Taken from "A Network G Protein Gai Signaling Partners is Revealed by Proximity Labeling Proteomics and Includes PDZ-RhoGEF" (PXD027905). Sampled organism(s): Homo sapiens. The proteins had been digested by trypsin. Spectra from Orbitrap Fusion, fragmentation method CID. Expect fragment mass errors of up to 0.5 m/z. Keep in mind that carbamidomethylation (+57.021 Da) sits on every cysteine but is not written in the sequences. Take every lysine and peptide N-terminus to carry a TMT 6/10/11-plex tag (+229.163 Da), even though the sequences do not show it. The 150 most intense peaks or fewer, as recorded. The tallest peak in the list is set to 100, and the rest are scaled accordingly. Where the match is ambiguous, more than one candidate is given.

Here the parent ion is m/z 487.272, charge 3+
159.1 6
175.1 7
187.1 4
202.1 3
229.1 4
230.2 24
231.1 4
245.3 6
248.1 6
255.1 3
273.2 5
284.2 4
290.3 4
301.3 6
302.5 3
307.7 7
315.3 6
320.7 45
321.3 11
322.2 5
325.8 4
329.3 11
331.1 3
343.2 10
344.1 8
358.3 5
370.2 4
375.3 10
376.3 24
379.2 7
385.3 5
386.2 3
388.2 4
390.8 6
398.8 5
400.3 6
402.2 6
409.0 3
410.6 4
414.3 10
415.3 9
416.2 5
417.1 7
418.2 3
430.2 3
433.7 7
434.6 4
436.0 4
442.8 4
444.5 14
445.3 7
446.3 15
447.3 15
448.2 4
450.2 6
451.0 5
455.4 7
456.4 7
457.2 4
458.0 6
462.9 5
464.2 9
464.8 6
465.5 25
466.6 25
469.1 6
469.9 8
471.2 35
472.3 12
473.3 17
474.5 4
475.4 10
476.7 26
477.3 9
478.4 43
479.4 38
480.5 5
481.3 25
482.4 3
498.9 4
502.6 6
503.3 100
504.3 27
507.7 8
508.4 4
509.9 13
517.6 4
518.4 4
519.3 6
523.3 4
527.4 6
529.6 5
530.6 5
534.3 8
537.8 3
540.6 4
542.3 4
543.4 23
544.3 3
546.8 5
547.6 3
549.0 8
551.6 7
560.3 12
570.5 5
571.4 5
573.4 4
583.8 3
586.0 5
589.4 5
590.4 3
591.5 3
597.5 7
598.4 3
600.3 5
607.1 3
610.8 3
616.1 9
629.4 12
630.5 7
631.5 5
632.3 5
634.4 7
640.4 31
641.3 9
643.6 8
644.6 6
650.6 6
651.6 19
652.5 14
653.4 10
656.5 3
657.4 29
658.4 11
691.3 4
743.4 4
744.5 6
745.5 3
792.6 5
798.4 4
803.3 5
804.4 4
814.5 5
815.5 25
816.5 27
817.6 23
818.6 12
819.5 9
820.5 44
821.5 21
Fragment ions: 375.3 (y3), 446.3 (y4), 503.3 (y5), 640.4 (y6), 320.7 (y6^2+), 657.4 (b3), 820.5 (b4), 643.6 (b9^2+), 629.4 (a3), 481.3 (precursor-H2O^3+), 159.1 (imm W), 504.3 (y5 M+1), 641.3 (y6 M+1), 658.4 (b3 M+1), 821.5 (b4 M+1)
Sequence: QIWYHGAISR [0.99]
Modifications: only the fixed ones
Formula: C65[13C]4H103N18[15N]O16
Matched intensity: 27%
From protein: SH2 domain-containing adapter protein B (SHB, Q15464)
Residues: 408-417
Taxon: Homo sapiens
Neutral mass: 1458.794 Da